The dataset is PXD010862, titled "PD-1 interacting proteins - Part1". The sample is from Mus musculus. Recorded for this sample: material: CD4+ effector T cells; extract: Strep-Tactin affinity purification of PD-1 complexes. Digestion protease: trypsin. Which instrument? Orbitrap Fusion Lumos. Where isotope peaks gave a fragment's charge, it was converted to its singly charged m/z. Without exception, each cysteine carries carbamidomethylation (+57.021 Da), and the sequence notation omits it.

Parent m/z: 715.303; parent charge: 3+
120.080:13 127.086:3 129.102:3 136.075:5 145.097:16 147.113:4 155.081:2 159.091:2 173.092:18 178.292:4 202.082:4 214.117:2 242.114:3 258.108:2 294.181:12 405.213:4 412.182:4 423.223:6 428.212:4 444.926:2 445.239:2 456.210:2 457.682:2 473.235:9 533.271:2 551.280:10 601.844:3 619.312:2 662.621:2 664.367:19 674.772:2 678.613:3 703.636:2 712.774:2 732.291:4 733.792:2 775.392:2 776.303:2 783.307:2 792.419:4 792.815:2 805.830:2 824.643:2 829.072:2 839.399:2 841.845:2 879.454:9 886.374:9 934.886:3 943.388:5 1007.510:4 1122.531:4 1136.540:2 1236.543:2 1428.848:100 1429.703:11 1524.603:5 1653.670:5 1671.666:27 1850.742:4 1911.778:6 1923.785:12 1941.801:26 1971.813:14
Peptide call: ATSNVFAMFDQSQIQEFK plus an iron(III) ion in place of three protons (+52.911 Da), site not determined
Reliability: probable
Assignments: 147.11 [y1], 294.18 [y2], 423.22 [y3], 551.28 [y4], 664.37 [y5], 792.42 [y6], 879.45 [y7], 1007.51 [y8], 1524.60 [y12], 1671.67 [y13], 1971.81 [y16], 173.09 [b2], 473.24 [b5], 129.10 [y1-H2O], 405.21 [y3-H2O], 533.27 [y4-H2O], 775.39 [y6-NH3], 1653.67 [y13-H2O], 155.08 [b2-H2O], 242.11 [b3-H2O], 456.21 [b5-NH3], 145.10 [a2], 445.24 [a5], 202.08 [int(SN)], 214.12 [int(NV)], 258.11 [int(QE)], 120.08 [F immonium]